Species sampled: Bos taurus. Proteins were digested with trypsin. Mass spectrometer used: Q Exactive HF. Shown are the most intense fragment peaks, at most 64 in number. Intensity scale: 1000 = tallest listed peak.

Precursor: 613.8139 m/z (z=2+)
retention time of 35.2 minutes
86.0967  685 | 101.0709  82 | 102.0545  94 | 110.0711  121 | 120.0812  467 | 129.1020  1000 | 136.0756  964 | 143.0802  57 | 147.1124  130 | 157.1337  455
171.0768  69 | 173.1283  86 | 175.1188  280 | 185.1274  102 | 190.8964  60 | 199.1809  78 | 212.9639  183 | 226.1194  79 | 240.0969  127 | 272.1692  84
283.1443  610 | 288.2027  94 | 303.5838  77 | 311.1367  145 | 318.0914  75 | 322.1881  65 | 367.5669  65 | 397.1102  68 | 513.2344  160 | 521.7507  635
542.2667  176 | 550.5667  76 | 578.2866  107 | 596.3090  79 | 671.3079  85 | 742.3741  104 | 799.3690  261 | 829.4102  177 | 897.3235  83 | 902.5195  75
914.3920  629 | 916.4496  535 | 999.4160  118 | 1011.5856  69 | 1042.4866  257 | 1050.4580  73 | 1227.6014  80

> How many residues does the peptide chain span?
Its length is 10 residues.

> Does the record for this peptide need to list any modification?
No, there is none to report.

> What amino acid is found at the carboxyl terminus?
R, arginine.

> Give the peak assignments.
y1 175.1188
y2 322.1881
y4 542.2667
y5 671.3079
y6 799.3690
y7 914.3920
y8 1042.4866
y8^2 521.7507
y9^2 578.2866
b2 185.1274
b7 742.3741
y8-NH3^2 513.2344
a2 157.1337
int(YF-CO) 283.1443
int(YF) 311.1367
imm. L/I 86.0967
imm. Q 101.0709
imm. E 102.0545
imm. F 120.0812
imm. Y 136.0756

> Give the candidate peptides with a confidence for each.
AIKDQEGYFR, 99%

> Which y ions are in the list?
y1, y2, y4, y5, y6, y7, y8 and y9.

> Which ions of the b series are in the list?
b2 and b7.

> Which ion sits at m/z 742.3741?
Assignment for m/z 742.3741: b7, i.e. the first 7 residues (AIKDQEG), charge 1+.

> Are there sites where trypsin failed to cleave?
The number of missed sites is 1: after K3.